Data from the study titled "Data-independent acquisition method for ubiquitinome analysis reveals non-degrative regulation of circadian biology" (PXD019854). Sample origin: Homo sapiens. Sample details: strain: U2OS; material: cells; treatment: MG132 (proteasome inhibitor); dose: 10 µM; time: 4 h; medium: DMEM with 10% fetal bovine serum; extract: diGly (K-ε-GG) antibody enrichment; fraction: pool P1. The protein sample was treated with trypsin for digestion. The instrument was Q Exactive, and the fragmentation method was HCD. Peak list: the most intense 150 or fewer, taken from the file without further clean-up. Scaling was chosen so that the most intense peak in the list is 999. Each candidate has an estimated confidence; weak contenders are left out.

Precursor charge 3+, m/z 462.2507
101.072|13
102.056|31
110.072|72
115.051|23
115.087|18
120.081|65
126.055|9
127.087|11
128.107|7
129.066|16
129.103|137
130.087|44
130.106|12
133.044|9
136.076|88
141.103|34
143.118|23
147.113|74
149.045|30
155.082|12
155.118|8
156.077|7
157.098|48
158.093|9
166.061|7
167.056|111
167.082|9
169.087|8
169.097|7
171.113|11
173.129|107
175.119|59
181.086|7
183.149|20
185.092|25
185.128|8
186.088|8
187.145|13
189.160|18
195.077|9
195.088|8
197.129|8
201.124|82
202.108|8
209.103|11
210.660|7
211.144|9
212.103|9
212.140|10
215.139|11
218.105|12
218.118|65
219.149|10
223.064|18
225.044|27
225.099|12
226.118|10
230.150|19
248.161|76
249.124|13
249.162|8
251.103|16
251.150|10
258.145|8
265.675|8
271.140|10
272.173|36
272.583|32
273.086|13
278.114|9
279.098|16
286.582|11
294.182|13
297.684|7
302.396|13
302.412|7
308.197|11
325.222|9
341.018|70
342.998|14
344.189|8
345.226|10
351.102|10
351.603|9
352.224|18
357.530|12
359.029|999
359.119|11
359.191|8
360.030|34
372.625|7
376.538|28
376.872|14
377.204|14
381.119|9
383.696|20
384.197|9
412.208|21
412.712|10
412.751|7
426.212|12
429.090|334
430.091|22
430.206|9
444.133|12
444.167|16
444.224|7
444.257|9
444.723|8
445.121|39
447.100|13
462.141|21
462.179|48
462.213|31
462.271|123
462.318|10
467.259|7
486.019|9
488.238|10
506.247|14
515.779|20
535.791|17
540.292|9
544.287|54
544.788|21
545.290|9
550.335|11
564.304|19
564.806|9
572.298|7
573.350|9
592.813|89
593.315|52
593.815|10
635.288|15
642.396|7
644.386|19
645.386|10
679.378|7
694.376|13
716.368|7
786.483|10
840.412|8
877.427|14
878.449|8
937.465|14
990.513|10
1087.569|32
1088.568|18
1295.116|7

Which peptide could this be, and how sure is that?
ISPPIK[+114.0429]EEETK 99%

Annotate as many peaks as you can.
y1-18 129.103 | a2 173.129 | y9^2 592.813 | b2 201.124 | y2 248.161 | y1 147.113 | y8^2 544.287 | y9^2 isotope 593.315 | y1-17 130.087 | y8 1087.569 | imm. E 102.056 | y8^2 isotope 544.788 | y2-18 230.150 | y8 isotope 1088.568 | y5 635.288 | y4 506.247 | y6 877.427 | y1-18 isotope 130.106 | y4-18 488.238 | y7 990.513 | y9^2 2nd isotope 593.815 | y8^2 2nd isotope 545.290 | y2 isotope 249.162 | y3-18 359.191

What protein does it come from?
Zinc finger CCCH domain-containing protein 14 (ZC3H14, Q6PJT7), residues 408 to 418.

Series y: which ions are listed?
y1, y2, y4, y5, y6, y7, y8 and y9.

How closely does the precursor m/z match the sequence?
The expected m/z is 462.2488, making the error +4.1 ppm.

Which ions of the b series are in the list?
b2.